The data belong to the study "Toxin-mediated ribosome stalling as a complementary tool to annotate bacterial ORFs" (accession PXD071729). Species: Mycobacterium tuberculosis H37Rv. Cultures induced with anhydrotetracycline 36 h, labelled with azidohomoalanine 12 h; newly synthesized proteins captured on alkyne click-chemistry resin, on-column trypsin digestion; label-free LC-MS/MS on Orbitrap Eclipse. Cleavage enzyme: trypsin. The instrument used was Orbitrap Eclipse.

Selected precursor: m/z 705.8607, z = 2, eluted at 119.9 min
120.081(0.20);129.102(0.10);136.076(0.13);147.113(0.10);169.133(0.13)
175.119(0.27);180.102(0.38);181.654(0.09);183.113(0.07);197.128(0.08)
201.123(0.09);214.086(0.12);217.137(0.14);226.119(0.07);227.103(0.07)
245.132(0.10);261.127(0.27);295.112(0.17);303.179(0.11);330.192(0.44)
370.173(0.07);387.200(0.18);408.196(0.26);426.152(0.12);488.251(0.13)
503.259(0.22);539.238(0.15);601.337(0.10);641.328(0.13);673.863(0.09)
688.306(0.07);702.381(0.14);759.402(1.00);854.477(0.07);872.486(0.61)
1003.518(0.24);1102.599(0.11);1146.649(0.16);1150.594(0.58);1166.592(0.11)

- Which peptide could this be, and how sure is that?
  IM(+15.99)FMIGTLTPDR (0.99)

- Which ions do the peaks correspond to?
  immonium F	120.081
y1	175.119
b2-64	197.128
int. MI-28	217.137
int. MI	245.132
b2	261.127
int. M(+15.99)F	295.112
y3-17	370.173
y3	387.200
b3	408.196
int. M(+15.99)FM	426.152
y4	488.251
b4	539.238
y5	601.337
precursor-64^2	673.863
y6	702.381
y7	759.402
y8-18	854.477
y8	872.486
y9	1003.518
y10	1150.594